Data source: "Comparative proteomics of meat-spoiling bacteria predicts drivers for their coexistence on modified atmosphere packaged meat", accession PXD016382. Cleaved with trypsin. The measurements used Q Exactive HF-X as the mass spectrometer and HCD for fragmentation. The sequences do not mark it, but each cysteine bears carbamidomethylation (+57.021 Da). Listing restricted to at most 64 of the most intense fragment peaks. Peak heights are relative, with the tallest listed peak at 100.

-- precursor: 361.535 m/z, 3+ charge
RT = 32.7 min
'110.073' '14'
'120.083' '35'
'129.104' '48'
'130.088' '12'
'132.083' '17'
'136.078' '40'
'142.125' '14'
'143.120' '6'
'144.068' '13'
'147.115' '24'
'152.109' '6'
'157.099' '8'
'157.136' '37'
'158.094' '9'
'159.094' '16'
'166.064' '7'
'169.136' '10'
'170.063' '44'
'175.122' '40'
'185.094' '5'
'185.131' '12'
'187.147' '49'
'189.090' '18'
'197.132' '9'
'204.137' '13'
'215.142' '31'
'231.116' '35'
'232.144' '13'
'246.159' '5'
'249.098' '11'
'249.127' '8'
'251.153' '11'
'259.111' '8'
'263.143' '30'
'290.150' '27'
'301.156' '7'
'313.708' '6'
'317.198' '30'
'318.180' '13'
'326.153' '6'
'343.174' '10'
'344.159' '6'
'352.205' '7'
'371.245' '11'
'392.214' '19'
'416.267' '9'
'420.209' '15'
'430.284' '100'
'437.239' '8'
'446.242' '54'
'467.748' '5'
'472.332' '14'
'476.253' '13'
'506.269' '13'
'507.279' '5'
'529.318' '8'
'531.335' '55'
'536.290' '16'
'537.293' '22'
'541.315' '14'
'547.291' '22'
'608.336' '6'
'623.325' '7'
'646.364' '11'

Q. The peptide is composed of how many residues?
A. 10 residues long.

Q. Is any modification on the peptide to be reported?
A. No, none to report.

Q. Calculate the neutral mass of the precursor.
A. Neutral mass: 1081.583 Da; formula: (m/z − 1.00728) × 3.

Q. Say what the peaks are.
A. {"imm(H)": 110.073, "y1-H2O": 129.104, "y1-NH3": 130.088, "y1": 147.115, "imm(W)": 159.094, "y2": 204.137, "y3-NH3": 301.156, "y3": 318.180, "y8++": 392.214, "b3": 437.239, "y5": 476.253, "y6": 547.291, "y7": 646.364}

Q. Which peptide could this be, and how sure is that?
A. {"WIHVAGTNGK": "99%"}

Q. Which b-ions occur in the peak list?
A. b3.